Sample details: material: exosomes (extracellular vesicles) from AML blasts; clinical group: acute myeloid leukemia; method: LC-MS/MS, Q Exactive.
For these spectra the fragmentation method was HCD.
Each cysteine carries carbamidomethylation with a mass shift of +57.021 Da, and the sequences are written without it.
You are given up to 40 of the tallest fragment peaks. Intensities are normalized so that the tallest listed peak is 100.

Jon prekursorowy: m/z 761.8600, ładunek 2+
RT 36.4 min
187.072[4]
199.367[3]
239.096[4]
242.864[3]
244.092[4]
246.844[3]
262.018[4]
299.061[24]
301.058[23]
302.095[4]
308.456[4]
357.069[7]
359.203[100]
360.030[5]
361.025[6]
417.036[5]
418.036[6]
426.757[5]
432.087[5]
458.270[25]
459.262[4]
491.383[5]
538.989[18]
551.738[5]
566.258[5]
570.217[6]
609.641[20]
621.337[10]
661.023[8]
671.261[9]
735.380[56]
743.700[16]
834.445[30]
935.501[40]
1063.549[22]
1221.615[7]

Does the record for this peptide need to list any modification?
Affirmative: deamidation on N1.

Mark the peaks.
359.20 = y3 | 458.27 = y4 | 621.34 = y5 | 735.38 = y6 | 834.45 = y7 | 935.50 = y8 | 1063.55 = y9 | 1221.62 = y11 | 187.07 = b2 | 302.10 = b3 | 570.22 = b6-H2O | 671.26 = b7-H2O | 244.09 = int ADG

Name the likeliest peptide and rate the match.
{"N[+0.9840]ADGTQTVNYVPSR": 0.99}